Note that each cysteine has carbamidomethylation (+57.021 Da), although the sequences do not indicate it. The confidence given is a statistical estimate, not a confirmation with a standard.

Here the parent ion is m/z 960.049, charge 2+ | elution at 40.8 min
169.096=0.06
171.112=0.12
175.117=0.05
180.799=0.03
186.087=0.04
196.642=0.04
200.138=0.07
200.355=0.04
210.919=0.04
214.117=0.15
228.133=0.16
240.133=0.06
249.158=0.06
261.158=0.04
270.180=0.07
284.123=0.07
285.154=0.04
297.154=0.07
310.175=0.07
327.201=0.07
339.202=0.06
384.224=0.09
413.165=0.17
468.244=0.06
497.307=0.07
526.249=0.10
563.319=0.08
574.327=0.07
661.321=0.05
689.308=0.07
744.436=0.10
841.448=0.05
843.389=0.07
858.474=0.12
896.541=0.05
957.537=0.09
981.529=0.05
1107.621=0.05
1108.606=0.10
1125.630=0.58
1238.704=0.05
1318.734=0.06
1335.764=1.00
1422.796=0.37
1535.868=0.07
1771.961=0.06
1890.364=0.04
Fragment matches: 175.117 = y1+, 574.327 = y5+, 744.436 = y7+, 858.474 = y8+, 957.537 = y9+, 1125.630 = y11+, 563.319 = y11++, 1238.704 = y12+, 1335.764 = y13+, 1422.796 = y14+, 1535.868 = y15+, 171.112 = b2+, 270.180 = b3+, 384.224 = b4+, 497.307 = b5+, 841.448 = y8-NH3+, 1107.621 = y11-H2O+, 1108.606 = y11-NH3+, 1318.734 = y13-NH3+, 169.096 = int PA, 200.138 = int NL-CO, 214.117 = int VN, 228.133 = int NL, 285.154 = int AVN, 327.201 = int VNL
Candidate sequences:
#1 AVVNLSPLPAVNGIGTQLR	99%
PTMs: none | Formula: C85H147N25O25 | Monoisotopic mass: 1918.1000 Da | Intensity explained: 73% | Backbone bonds with an ion: 12 of 18 | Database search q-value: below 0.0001 | Protein match: histidine kinase (Fjoh_3133, A5FF67) | Location: 408-426 | Taxon: Flavobacterium johnsoniae | Precursor neutral mass: 1918.083 Da

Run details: organism=Flavobacterium johnsoniae UW101. Sample conditions: strain: UW101; material: soluble fraction; extract: SDS-PAGE gel bands, trypsin digest. The digest was prepared with trypsin. Tandem mass spectra were obtained on Orbitrap Fusion Lumos.